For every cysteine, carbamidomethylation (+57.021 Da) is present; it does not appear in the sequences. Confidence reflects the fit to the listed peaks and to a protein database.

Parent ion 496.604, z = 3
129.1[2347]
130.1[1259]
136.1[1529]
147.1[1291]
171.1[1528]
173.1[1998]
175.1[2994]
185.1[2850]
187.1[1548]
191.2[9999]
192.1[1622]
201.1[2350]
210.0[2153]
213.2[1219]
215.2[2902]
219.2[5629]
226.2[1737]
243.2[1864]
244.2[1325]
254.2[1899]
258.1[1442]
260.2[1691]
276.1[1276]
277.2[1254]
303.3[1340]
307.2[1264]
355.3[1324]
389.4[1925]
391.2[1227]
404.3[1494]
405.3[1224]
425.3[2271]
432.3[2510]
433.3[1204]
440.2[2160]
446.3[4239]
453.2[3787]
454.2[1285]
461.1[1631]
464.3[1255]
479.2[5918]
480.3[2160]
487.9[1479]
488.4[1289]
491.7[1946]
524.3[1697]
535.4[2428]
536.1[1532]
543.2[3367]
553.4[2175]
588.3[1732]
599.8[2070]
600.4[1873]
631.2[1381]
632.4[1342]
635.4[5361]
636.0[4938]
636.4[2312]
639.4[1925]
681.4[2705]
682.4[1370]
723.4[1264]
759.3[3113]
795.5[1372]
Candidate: AFAESSTLQIHKR (secure)
PTMs: none | Cleavages seen: 8 of 12 | Neutral mass: 1486.790 Da
Peaks accounted for: y1 (175.1), y2 (303.3), y3 (440.2), y4 (553.4), y5 (681.4), y8++ (491.7), y10++ (599.8), y11++ (635.4), b2 (219.2), b8++ (404.3), b2-H2O (201.1), a2 (191.2), a4 (391.2), y9++ or y4-H2O (535.4), y5 iso1 (682.4)

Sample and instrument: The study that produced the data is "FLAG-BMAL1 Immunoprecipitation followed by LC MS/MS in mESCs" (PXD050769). Sample from Mus musculus. Recorded for this sample: strain: embryonic stem cells; material: nuclear extract; genotype: FLAG-BMAL1 expressing; treatment: anti-FLAG immunoprecipitation; extract: anti-FLAG pull-down, on-bead tryptic digest. Digest: trypsin. Precursors were fragmented using HCD; instrument: LTQ Orbitrap. MS2 resolution: low (0.5 m/z tolerance).